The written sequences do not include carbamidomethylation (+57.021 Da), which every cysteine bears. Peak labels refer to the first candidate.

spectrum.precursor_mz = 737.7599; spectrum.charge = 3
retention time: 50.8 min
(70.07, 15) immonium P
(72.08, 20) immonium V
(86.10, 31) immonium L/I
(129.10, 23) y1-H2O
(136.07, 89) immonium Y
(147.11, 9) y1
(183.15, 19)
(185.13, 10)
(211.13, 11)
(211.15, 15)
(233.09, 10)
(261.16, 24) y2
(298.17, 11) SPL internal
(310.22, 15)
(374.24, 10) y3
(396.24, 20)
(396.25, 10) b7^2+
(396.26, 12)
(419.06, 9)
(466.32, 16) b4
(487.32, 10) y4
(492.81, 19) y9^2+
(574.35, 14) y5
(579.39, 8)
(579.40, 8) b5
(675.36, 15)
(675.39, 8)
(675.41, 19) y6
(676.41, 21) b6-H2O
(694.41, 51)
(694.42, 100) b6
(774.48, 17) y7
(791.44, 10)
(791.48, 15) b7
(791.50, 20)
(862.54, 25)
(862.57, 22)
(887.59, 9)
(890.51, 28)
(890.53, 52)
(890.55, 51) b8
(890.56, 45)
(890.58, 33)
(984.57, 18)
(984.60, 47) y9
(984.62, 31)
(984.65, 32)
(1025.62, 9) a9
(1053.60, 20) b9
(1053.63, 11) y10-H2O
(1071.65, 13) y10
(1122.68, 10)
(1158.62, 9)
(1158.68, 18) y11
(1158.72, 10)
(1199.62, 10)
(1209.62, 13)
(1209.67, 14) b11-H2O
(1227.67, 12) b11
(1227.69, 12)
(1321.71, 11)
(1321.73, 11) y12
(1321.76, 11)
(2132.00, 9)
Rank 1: RPVIIDPVYSSPLVTSLINK
Confidence: 99%
Modified residues: none
Calculated mass: 2210.2675 Da
Measured neutral mass: 2210.258 Da
Residues the ladder does not order: R1-I4, P12-L13

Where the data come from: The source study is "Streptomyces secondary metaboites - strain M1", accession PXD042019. Species: Streptomyces globisporus. Experimental condition: strain: M1 (rhizosphere isolate); material: mycelium (intracellular proteins); time: 3 days; extract: tryptic/Lys-C peptides of TCA-precipitated protein. Proteins were cut into peptides with trypsin. Spectrometer: TripleTOF 5600.